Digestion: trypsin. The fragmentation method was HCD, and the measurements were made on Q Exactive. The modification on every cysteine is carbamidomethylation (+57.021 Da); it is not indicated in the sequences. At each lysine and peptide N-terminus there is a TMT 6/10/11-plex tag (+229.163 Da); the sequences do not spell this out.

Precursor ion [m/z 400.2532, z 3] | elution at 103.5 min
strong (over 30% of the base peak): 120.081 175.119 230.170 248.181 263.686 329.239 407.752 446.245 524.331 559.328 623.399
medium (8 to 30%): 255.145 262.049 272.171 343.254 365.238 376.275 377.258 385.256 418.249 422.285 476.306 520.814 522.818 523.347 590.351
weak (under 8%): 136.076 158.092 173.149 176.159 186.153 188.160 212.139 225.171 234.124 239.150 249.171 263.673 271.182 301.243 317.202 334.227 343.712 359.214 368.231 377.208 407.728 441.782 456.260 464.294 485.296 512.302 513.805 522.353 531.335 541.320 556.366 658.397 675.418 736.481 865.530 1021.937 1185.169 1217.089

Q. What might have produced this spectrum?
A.
#1 SELVRLPR - 99%

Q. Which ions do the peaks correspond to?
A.
| m/z | ion |
|---|---|
| 230.170 | tag ion |
| 446.245 | b2 |
| 175.119 | y1 |
| 524.331 | y4-17 |
| 559.328 | b3 |
| 407.752 | b5^2+ |
| 623.399 | y5-17 |
| 385.256 | y3 |
| 272.171 | y2 |
| 418.249 | a2 |
| 255.145 | y2-17 |
| 377.258 | y6^2+ |
| 523.347 | y4-18 |
| 441.782 | y7^2+ |
| 158.092 | y1-17 |
| 317.202 | b1 |
| 531.335 | a3 |
| 736.481 | y6-17 |
| 368.231 | y3-17 |
| 271.182 | y4^2+ |
| 865.530 | y7-17 |
| 658.397 | b4 |
| 541.320 | b3-18 |
| 464.294 | b6^2+ |

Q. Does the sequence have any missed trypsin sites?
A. 1, on the C-terminal side of R5.

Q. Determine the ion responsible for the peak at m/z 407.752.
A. That peak, m/z 407.752, is b5^2+: the first 5 residues (SELVR), charge 2+.

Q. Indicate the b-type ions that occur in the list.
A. b1, b2, b3, b4, b5 and b6.

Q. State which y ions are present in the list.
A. y1, y2, y3, y4, y6 and y7.